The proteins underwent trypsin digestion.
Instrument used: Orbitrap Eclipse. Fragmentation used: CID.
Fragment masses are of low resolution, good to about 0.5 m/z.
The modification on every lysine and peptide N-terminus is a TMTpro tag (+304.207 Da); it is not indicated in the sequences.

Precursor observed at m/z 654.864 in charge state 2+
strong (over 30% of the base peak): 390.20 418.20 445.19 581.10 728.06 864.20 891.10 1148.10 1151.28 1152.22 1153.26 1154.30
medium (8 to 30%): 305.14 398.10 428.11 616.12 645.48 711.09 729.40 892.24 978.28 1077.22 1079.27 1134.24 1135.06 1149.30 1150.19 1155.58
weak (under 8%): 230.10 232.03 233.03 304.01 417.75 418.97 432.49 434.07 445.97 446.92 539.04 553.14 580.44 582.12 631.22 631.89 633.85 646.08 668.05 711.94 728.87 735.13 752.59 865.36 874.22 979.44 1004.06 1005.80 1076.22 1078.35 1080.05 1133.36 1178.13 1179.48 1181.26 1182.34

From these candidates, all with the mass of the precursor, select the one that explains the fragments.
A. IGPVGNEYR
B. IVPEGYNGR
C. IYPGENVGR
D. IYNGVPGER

C.

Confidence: 0.99
Ion assignments: 891.10 y8+ | 418.20 b1+ | 581.10 b2+ | 728.06 y7+ | 864.20 b5+ | 445.19 y4+ | 390.20 a1+ | 892.24 y8+ isotope | 1077.22 b7+ | 978.28 b6+ | 711.09 y7-NH3+ | 645.48 precursor-H2O++ | 1134.24 b8+ | 428.11 y4-NH3+ | 582.12 b2+ isotope | 711.94 y7-NH3+ isotope | 232.03 y2+ | 874.22 y8-NH3+ | 865.36 b5+ isotope | 728.87 y7+ isotope | 631.22 y6+ | 1078.35 b7+ isotope | 735.13 b4+ | 553.14 a2+ | 979.44 b6+ isotope